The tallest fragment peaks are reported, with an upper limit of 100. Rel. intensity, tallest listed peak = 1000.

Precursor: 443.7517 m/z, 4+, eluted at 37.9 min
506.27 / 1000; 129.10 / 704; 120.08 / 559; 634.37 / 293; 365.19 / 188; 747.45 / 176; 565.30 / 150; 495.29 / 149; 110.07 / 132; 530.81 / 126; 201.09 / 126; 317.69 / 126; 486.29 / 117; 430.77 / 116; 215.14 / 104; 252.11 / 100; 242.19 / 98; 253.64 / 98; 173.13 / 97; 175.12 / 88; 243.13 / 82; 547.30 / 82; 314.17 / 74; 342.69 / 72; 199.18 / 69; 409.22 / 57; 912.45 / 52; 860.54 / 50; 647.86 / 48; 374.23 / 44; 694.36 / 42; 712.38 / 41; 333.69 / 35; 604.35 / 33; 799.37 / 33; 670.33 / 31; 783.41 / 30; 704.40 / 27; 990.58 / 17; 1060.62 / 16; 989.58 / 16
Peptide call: LNHLSFAELLKPFSR
Confidence: 99%
PTMs: none
Molecular formula: C83H130N22O21
Calculated monoisotopic mass: 1770.9781 Da
Explained intensity: 81%
Protein: Trafficking protein particle complex subunit 8 (TRAPPC8, Q9Y2L5)
Residues: 34-48
Protein's organism: Homo sapiens
Peak labels:
immonium H	110.07
immonium F	120.08
y1	175.12
int. AE	201.09
int. EL-CO	215.14
int. LK	242.19
int. EL	243.13
int. NH	252.11
y4(2+)	253.64
int. AEL	314.17
y5(2+)	317.69
b3	365.19
y6(2+)	374.23
y3	409.22
y7(2+)	430.77
y8-H2O(2+)	486.29
y8(2+)	495.29
y4	506.27
y9(2+)	530.81
b5-H2O	547.30
b5	565.30
y10(2+)	604.35
y5	634.37
y11(2+)	647.86
b6-H2O	694.36
y12(2+)	704.40
b6	712.38
y6	747.45
b7	783.41
y7	860.54
b8	912.45
y8	989.58
y8 13C	990.58
y9	1060.62

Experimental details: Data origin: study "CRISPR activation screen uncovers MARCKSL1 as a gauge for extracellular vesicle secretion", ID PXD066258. The analysed material came from Homo sapiens. For digestion, trypsin was used. Precursor fragmentation: HCD.